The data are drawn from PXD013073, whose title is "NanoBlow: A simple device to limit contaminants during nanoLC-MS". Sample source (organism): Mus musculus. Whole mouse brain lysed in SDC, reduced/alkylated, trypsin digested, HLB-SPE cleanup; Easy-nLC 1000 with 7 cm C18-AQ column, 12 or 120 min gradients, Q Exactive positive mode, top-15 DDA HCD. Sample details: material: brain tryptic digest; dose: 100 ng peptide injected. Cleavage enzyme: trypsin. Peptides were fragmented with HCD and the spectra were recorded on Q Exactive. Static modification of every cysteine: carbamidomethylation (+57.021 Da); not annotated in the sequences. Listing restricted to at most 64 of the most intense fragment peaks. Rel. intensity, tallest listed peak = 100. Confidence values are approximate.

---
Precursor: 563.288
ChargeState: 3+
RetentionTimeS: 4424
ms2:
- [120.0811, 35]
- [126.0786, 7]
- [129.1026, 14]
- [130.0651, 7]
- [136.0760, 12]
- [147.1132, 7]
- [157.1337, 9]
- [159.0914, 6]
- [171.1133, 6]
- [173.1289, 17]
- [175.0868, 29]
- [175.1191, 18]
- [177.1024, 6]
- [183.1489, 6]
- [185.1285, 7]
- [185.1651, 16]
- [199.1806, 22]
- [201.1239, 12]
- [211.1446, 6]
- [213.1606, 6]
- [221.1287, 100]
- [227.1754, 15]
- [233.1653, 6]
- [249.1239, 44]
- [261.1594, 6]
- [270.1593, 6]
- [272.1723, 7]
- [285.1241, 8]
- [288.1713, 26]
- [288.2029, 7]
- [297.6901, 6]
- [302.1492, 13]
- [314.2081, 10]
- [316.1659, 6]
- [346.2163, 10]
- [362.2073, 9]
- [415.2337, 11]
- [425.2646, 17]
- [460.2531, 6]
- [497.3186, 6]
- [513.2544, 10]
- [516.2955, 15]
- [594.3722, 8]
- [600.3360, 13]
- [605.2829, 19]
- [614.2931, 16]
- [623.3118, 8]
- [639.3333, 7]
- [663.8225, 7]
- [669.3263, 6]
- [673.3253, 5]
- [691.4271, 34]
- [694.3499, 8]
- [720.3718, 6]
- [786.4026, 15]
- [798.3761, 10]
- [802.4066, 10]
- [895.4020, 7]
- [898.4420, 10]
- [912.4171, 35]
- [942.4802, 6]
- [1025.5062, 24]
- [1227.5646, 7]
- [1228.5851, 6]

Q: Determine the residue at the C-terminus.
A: R, arginine.

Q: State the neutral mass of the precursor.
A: 1686.842 Da, obtained as 3 × (m/z − 1.00728).

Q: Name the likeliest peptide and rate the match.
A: TFLVW(+15.99)INEEDHLR
Confidence: probable, 90%

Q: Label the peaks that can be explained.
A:
120.08 imm F
159.09 imm W
175.12 y1
185.17 internal LV-CO
213.16 internal LV
221.13 a2
233.17 internal FL-CO
249.12 b2
261.16 internal FL
288.17 internal W(+15.99)I-CO
288.20 y2
302.15 internal VW(+15.99)
316.17 internal W(+15.99)I
362.21 b3
415.23 internal LVW(+15.99)
425.26 y3
513.25 y8++
605.28 y9-H2O++
614.29 y9++
663.82 y10++
669.33 y5
720.37 y11++
798.38 y6
895.40 y7-NH3
912.42 y7
1025.51 y8
1227.56 y9

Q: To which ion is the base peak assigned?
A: The signal at m/z 221.1287 corresponds to a2, namely the first 2 residues (TF), charge 1+, minus CO.